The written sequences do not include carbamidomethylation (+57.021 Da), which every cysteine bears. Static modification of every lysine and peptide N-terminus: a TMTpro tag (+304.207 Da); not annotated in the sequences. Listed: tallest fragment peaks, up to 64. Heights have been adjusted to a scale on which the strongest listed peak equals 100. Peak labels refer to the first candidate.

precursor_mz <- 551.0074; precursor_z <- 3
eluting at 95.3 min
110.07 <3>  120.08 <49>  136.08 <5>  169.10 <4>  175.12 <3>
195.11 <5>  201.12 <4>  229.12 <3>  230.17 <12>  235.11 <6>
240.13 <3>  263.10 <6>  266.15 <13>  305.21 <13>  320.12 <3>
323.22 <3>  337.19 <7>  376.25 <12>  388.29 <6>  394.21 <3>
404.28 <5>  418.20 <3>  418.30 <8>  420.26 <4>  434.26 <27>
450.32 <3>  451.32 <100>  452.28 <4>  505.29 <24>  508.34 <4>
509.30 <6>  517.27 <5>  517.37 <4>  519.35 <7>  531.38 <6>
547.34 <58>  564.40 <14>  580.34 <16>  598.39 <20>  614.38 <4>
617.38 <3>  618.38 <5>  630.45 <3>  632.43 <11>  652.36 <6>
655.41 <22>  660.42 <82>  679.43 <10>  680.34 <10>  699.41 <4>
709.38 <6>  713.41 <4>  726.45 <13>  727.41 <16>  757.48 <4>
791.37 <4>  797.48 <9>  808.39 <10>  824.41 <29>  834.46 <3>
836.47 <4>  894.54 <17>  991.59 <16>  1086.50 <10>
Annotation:
| m/z | ion |
|---|---|
| 120.08 | imm F |
| 169.10 | PA internal |
| 195.11 | PP internal |
| 240.13 | PAA internal |
| 266.15 | PPA internal |
| 305.21 | cleaved tag |
| 337.19 | PPAA internal |
| 394.21 | PPAAG internal |
| 434.26 | b1+ |
| 451.32 | y1+ |
| 519.35 | a2+ |
| 547.34 | b2+ |
| 598.39 | y2+ |
| 632.43 | a3+ |
| 655.41 | y3+ |
| 660.42 | b3+ |
| 726.45 | y4+ |
| 757.48 | b4+ |
| 797.48 | y5+ |
| 894.54 | y6+ |
| 991.59 | y7+ |
Interpretation: ELLPPAAGFK
Assignment confidence: firm
Also possible: none
Formula: C66[13C]14H129N13[15N]4O19; Precursor error: +0.1 ppm; Matched intensity: 61%; Bonds covered: 9 of 9; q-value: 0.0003; Taxon: Mus musculus; Order not shown by the fragments: none

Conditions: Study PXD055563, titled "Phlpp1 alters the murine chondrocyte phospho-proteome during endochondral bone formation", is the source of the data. In terms of species, the sample is from Mus musculus. Conditions of this sample: material: chondrocytes; extract: total protein (unenriched); fraction: 01. The proteins had been digested by trypsin. The experiment used Orbitrap Fusion Lumos as its mass spectrometer.